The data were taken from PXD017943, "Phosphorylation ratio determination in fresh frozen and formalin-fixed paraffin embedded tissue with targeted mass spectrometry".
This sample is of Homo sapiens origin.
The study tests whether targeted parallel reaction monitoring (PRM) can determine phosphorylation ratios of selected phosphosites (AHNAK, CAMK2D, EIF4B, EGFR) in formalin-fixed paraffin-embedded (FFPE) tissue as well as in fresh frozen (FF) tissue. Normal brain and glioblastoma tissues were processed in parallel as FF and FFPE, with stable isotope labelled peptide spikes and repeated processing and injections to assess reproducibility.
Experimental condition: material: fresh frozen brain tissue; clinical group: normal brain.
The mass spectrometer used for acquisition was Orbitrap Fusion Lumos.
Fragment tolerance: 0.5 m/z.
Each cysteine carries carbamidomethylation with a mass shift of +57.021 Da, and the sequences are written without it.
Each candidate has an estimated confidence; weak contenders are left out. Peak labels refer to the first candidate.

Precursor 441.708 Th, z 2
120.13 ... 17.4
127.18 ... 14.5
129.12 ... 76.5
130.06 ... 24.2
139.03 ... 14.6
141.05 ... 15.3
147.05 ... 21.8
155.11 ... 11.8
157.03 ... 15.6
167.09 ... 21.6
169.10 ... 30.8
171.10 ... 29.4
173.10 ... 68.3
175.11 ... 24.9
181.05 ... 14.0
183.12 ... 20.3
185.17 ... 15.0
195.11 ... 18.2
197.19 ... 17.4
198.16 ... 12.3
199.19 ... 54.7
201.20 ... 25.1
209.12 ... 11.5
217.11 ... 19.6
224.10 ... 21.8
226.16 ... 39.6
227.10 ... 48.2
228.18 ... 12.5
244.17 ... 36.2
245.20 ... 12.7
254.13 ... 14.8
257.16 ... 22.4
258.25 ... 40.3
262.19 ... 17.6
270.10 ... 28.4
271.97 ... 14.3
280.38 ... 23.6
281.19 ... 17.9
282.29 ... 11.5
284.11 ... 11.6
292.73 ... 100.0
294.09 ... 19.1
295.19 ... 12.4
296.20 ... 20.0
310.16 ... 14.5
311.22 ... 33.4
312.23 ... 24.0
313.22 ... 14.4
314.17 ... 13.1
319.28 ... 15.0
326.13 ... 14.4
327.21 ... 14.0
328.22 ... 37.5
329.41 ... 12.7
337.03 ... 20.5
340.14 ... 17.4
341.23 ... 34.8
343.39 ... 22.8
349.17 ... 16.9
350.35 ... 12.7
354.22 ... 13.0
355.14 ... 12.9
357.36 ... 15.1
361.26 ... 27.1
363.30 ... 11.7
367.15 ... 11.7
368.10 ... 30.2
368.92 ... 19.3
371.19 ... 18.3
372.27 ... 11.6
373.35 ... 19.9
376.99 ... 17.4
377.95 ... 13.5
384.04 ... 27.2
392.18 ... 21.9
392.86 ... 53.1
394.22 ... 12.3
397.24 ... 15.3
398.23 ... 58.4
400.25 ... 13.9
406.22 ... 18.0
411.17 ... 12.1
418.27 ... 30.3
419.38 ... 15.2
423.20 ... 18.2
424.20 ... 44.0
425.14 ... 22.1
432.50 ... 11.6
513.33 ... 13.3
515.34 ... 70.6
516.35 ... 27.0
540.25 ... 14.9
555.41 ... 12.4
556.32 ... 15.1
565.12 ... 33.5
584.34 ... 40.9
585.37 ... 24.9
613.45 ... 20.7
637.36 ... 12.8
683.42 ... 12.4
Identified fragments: 175.11: y(1) | 262.19: y(2) | 361.26: y(3) | 418.27: y(4) | 515.34: y(5) | 258.25: y(5)++ | 368.10: b(3) | 183.12: b(2)-H3PO4 | 270.10: b(3)-H3PO4 | 367.15: b(4)-H3PO4 | 424.20: b(5)-H3PO4 | 340.14: a(3) | 392.86: p-H3PO4++ | 516.35: y(5) isotope
Sequence: S[+79.9663]LSPGVSR
Confidence: 85%
Modifications: phosphorylation on S1 | Order not shown by the fragments: S1-S3